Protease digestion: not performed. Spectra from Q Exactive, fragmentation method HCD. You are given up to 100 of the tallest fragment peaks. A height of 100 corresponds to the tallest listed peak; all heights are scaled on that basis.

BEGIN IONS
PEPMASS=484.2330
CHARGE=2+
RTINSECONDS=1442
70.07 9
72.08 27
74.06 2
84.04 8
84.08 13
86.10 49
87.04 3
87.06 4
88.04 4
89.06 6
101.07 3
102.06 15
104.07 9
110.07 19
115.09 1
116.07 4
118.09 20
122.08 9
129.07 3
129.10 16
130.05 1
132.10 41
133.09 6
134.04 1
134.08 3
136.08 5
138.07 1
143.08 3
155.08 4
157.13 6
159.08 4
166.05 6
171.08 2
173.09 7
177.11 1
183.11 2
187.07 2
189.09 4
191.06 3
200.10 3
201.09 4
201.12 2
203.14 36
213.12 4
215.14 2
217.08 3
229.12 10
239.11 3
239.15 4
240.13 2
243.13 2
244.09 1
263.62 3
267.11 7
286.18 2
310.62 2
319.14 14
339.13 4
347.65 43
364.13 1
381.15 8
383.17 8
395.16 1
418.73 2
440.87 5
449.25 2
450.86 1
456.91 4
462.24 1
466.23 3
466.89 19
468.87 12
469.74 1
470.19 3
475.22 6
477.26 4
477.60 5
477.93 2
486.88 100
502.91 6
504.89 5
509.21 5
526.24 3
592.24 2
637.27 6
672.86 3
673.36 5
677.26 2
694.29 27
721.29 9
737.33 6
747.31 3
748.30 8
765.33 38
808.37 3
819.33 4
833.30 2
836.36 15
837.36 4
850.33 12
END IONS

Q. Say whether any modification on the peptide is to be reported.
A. None to report.

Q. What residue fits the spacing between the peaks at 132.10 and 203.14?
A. Difference 71.04, in line with alanine (A) (residue mass 71.04).

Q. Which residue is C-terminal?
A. Leucine or isoleucine, symbol L/I.

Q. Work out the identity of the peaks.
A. y1 132.10; y2 203.14; b2 267.11; b3 395.16; b4 509.21; b5 637.27; b5 2+ 319.14; b6 694.29; b6 2+ 347.65; b7 765.33; b7 2+ 383.17; b8 836.36; b5-NH3 2+ 310.62; b6-NH3 2+ 339.13; b7-NH3 748.30; b8-NH3 819.33; a2 239.11; a7 737.33; a8 808.37; int. AA-CO 115.09; int. GA 129.07; int. AA 143.08; int. GAA 200.10; imm E-H2O 84.04; imm L/I 86.10; imm N 87.06; imm Q 101.07; imm E 102.06; imm H 110.07

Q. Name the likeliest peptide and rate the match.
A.
1) HEQNQGAAL (near certain)

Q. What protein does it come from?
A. HLA class II histocompatibility antigen, DM alpha chain (HLA-DMA, P28067), residues 3 to 11.

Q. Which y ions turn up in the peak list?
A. y1 and y2.